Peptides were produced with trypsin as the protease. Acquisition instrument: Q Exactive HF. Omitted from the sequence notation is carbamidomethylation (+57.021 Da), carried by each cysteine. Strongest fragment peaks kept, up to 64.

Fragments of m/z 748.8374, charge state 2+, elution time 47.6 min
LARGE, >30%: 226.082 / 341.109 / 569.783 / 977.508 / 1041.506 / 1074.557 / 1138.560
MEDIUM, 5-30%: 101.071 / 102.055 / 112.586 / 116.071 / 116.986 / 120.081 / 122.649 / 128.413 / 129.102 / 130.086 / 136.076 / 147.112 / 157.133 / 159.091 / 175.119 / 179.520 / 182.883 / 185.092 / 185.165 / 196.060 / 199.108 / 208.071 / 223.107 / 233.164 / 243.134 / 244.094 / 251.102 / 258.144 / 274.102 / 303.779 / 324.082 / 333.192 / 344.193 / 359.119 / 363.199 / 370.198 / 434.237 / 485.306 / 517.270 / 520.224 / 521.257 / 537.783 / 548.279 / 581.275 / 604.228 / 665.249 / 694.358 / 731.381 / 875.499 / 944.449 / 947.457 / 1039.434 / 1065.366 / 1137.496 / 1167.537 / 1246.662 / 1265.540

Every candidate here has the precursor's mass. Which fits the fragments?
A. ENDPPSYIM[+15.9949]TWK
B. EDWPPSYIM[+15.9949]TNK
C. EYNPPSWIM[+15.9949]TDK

Result: A, ENDPPSYIM[+15.9949]TWK. The counts of b and y ions that match are 12 for A, 1 for B and 1 for C.

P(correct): 99%
Matched peaks:
a1: 102.055
y1-H2O: 129.102
y1-NH3: 130.086
Imm-Y: 136.076
y1: 147.112
Imm-W: 159.091
internal PS: 185.092
internal SY-CO: 223.107
b2-H2O: 226.082
b2: 244.094
internal SY: 251.102
y2: 333.192
b3-H2O: 341.109
b3: 359.119
y3: 434.237
y8++: 521.257
y9-CH4SO++: 537.783
y9++: 569.783
y4: 581.275
y5: 694.358
y7: 944.449
y8-CH4SO: 977.508
y8: 1041.506
y9-CH4SO: 1074.557
y9: 1138.560